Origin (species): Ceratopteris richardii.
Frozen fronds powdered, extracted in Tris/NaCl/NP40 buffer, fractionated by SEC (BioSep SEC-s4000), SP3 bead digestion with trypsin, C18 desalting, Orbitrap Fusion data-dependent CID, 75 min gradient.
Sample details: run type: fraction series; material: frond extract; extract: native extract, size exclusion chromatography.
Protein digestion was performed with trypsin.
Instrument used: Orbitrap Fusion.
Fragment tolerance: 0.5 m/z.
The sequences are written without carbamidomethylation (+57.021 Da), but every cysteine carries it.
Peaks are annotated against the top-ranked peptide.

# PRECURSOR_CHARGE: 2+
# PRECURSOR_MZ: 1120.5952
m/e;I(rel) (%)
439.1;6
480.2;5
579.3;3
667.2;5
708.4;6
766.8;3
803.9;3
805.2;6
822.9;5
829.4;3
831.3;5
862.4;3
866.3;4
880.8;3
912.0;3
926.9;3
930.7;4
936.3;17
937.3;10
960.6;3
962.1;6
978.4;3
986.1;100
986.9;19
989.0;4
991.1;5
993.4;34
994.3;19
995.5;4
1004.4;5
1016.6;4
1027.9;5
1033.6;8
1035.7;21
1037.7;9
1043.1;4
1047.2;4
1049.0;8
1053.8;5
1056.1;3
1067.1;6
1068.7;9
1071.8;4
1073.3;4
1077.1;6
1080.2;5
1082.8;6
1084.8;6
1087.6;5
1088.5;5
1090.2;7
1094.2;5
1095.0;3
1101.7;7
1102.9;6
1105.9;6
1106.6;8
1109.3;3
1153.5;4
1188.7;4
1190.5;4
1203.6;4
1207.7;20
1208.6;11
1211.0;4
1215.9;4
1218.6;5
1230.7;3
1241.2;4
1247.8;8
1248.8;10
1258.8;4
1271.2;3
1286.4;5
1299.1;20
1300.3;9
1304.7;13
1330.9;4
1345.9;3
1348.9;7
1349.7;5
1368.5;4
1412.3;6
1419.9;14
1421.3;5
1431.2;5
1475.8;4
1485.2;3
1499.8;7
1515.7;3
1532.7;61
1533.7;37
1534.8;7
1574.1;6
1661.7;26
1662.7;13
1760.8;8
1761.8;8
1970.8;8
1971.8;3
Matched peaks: 480.2 is b5, 579.3 is b6, 667.2 is y5, 708.4 is b7, 936.3 is y8, 937.3 is y8 M+1, 986.1 is y18^2, 993.4 is y9, 994.3 is y9 M+1, 1033.6 is b10, 1035.7 is y19^2, 1088.5 is y10-18, 1190.5 is y11-17, 1207.7 is y11, 1208.6 is y11 M+1, 1247.8 is b12, 1304.7 is b13, 1515.7 is y14-17, 1532.7 is y14, 1533.7 is y14 M+1, 1661.7 is y15, 1662.7 is y15 M+1, 1760.8 is y16, 1761.8 is y16 M+1, 1970.8 is y18, 1971.8 is y18 M+1
Ranked matches:
#1 GLVPIVEPEVTLGPGDYSIER	0.99
Mods: none; Molecular formula: C101H162N24O33; Precursor error: +1.0 ppm; Bond coverage: 9 of 20; Protein: Fructose-bisphosphate aldolase (KP509_21G074600, A0A8T2SEK4); Residues: 221-241; Taxon: Ceratopteris richardii; Specificity: one end was not made by the enzyme